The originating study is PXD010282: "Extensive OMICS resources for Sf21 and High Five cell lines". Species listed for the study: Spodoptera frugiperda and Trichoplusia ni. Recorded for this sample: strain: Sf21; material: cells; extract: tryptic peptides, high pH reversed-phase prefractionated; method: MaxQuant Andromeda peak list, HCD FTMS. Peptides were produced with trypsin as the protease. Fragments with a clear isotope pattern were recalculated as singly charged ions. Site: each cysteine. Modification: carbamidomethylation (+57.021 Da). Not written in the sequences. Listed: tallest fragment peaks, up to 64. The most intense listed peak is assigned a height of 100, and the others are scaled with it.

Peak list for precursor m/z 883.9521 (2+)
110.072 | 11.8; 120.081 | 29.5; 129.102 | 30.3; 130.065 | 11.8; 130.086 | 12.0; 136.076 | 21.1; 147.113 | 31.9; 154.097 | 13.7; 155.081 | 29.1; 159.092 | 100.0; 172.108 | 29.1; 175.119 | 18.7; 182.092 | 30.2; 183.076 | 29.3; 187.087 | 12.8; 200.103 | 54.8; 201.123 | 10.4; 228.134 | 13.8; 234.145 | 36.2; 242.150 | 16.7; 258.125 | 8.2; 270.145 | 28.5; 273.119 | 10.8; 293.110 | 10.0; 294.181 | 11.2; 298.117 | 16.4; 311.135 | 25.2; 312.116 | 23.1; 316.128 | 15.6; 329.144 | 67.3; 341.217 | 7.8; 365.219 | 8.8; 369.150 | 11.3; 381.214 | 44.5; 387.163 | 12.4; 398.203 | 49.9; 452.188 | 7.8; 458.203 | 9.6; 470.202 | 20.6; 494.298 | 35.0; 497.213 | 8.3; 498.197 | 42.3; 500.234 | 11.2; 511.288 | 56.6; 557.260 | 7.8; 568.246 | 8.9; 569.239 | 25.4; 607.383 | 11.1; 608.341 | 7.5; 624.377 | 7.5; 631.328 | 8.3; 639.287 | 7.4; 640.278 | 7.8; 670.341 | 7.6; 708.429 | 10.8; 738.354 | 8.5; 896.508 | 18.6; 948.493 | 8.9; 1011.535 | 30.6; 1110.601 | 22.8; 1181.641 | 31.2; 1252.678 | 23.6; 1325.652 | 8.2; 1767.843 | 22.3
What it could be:
  QAEWAAVDSTTLLFSK: near certain
Modifications: none
Molecular formula: C80H123N19O26
Bond coverage: 13 of 15
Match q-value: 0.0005
Observed mass: 1765.890 Da
Labelled peaks:
Imm-F	120.081
y1-H2O	129.102
y1-NH3	130.086
y1	147.113
Imm-W	159.092
a2	172.108
b2-H2O	182.092
b2-NH3	183.076
b2	200.103
y2	234.145
internal-AAV	242.150
internal-WA	258.125
internal-EW-H2O	298.117
b3-H2O	311.135
b3-NH3	312.116
internal-EW	316.128
b3	329.144
y3	381.214
internal-AEW	387.163
internal-AEWA	458.203
y4	494.298
b4-H2O	497.213
b4-NH3	498.197
b5-H2O	568.246
b5-NH3	569.239
y5	607.383
b6-H2O	639.287
b6-NH3	640.278
y6	708.429
b7-H2O	738.354
y8	896.508
y9	1011.535
y10	1110.601
y11	1181.641
y12	1252.678